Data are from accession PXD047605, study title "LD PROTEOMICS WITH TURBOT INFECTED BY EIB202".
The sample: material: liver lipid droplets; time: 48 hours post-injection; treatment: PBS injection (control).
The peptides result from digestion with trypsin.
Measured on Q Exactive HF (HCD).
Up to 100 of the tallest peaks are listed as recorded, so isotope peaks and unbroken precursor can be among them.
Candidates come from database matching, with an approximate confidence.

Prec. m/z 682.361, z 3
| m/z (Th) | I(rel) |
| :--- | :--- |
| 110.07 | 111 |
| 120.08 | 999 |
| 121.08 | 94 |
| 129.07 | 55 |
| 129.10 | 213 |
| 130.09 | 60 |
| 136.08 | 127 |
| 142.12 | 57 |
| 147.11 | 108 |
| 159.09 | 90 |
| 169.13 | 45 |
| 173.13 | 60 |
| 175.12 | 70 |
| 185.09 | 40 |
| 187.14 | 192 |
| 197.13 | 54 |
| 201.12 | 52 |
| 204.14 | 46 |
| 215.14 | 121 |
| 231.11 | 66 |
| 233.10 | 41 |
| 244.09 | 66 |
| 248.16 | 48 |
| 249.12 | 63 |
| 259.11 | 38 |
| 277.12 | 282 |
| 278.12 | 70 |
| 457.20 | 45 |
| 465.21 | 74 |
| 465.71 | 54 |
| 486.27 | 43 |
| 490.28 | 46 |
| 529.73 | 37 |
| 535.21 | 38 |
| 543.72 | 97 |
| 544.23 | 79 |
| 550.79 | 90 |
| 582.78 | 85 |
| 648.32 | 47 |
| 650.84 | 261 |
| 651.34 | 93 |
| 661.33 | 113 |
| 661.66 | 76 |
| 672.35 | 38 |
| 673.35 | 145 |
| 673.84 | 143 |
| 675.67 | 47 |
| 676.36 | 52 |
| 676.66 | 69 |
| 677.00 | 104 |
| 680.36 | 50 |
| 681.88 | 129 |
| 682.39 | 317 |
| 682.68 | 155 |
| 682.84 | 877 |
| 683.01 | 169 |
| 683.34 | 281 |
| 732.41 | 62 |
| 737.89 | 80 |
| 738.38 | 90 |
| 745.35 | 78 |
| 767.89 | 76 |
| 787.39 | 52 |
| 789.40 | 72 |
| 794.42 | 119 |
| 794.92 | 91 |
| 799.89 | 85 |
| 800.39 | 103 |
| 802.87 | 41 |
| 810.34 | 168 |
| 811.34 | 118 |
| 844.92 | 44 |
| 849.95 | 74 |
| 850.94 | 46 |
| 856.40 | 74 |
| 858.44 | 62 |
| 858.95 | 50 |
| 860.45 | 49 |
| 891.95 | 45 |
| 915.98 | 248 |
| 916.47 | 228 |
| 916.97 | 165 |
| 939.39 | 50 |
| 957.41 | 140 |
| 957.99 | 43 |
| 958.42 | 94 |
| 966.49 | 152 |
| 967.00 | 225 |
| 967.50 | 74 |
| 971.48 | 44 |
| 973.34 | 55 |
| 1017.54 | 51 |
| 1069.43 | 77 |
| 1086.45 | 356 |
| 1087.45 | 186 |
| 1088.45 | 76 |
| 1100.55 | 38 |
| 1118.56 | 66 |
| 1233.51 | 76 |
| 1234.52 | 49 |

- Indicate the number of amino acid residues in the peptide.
  Its length is 17 residues.

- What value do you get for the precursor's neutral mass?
  Mass (neutral) 2044.061 Da, computed as (m/z − 1.00728) × 3.

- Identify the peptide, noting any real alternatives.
  LTDQLDLKEEQLEELTK
How sure: 0.99
Competing matches: n/a

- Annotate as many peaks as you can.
  147.11  y1
248.16  y2
490.28  y4
732.41  y6
1118.56  y9
680.36  y11(2+)
737.89  y12(2+)
794.42  y13(2+)
858.44  y14(2+)
915.98  y15(2+)
966.49  y16(2+)
215.14  b2
129.10  y1-18
130.09  y1-17
1100.55  y9-18
849.95  y14-17(2+)
957.99  y16-17(2+)
197.13  b2-18
648.32  b11-18(2+)
187.14  a2
676.36  parent-18(3+)
794.92  y13(2+) M+1
916.47  y15(2+) M+1
916.97  y15(2+) M+2
967.00  y16(2+) M+1
967.50  y16(2+) M+2

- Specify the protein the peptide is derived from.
  Thyroid hormone receptor interactor 11 (TRIP11, A0A8D3D441), residues 1747 to 1763 (not unique: other genes encoding it, 2).

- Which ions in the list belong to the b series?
  b2.

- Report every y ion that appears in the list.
  y1, y2, y4, y6, y9, y11, y12, y13, y14, y15 and y16.